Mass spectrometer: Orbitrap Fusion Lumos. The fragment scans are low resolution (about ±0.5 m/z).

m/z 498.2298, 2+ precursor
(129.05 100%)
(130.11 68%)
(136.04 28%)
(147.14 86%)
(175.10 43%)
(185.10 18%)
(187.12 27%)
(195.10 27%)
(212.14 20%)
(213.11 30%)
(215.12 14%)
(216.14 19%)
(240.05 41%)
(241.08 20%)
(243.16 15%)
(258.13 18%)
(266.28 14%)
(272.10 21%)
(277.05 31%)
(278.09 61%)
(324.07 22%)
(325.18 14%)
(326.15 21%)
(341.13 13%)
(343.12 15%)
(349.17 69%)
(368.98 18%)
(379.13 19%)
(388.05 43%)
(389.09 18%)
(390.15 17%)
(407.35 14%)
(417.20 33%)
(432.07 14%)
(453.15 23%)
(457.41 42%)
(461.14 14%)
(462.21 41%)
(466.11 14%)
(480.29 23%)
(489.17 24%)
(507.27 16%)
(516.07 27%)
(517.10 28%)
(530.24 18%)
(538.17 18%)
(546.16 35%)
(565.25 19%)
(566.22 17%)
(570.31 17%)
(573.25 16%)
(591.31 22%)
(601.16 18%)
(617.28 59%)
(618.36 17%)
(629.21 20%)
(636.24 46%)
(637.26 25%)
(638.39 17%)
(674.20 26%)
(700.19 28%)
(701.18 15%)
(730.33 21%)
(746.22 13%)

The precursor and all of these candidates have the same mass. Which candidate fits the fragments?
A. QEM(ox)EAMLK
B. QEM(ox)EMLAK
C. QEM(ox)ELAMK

Answer: C

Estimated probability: 99%
Ion assignments: y1 = 147.14 | y2 = 278.09 | y3 = 349.17 | y4 = 462.21 | y5 = 591.31 | b2 = 258.13 | y1-18 = 129.05 | b2-18 = 240.05 | b3-17 = 388.05 | b4-18 = 516.07 | b4-17 = 517.10 | b5-18 = 629.21 | b6-18 = 700.19 | parent-18^2 = 489.17 | b6-18 M+1 = 701.18